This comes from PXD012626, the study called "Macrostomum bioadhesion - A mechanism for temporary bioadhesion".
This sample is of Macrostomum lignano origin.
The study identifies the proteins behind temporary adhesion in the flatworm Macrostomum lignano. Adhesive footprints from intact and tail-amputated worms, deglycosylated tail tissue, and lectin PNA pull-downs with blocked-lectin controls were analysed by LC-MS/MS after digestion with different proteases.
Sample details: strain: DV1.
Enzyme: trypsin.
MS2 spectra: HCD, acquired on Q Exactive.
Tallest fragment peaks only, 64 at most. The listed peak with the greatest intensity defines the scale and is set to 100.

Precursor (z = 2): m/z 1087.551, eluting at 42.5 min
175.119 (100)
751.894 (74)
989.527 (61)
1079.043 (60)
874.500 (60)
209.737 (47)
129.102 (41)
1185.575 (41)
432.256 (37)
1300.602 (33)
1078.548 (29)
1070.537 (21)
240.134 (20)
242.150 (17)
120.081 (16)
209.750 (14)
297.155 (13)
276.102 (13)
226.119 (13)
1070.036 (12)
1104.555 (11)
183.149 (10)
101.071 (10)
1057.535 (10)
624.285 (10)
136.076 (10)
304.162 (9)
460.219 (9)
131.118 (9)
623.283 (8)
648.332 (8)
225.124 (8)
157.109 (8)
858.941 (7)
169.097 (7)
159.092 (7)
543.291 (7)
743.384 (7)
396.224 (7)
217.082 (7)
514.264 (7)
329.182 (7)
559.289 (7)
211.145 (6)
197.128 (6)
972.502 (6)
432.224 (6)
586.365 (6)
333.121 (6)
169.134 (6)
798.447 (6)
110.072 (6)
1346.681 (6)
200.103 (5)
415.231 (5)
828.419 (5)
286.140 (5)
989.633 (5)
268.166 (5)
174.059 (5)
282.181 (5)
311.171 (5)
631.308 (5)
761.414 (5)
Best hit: LQSEVDRLEDDLLSEKER, probability 99%
Modified residues: none | Molecular formula: C90H152N26O36 | Bonds covered: 13 of 17 | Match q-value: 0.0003 | Order not shown by the fragments: L1-Q2, V5-D6, L8-E9, S14-E15
Fragment assignments:
175.119 (100) <y(1)>
751.894 (74) <y(12)^2>
989.527 (61) <y(8)>
1079.043 (60) <precursor-NH3^2>
874.500 (60) <y(7)>
209.737 (47) <none>
129.102 (41) <none>
1185.575 (41) <b(10)>
432.256 (37) <y(3)>
1300.602 (33) <b(11)>
1078.548 (29) <precursor-H2O^2>
1070.537 (21) <none>
240.134 (20) <none>
242.150 (17) <b(2)>
120.081 (16) <none>
209.750 (14) <none>
297.155 (13) <none>
276.102 (13) <none>
226.119 (13) <none>
1070.036 (12) <none>
1104.555 (11) <y(9)>
183.149 (10) <none>
101.071 (10) <Imm-Q>
1057.535 (10) <none>
624.285 (10) <none>
136.076 (10) <none>
304.162 (9) <y(2)>
460.219 (9) <none>
131.118 (9) <none>
623.283 (8) <none>
648.332 (8) <y(5)>
225.124 (8) <b(2)-NH3>
157.109 (8) <y(1)-H2O>
858.941 (7) <y(14)^2>
169.097 (7) <none>
159.092 (7) <none>
543.291 (7) <y(4)-H2O>
743.384 (7) <y(12)-NH3^2>
396.224 (7) <none>
217.082 (7) <int SE>
514.264 (7) <int DRLE>
329.182 (7) <b(3)>
559.289 (7) <none>
211.145 (6) <none>
197.128 (6) <none>
972.502 (6) <y(8)-NH3>
432.224 (6) <none>
586.365 (6) <none>
333.121 (6) <none>
169.134 (6) <none>
798.447 (6) <none>
110.072 (6) <none>
1346.681 (6) <y(11)>
200.103 (5) <none>
415.231 (5) <y(3)-NH3>
828.419 (5) <b(7)>
286.140 (5) <none>
989.633 (5) <none>
268.166 (5) <none>
174.059 (5) <none>
282.181 (5) <none>
311.171 (5) <b(3)-H2O>
631.308 (5) <y(5)-NH3>
761.414 (5) <y(6)>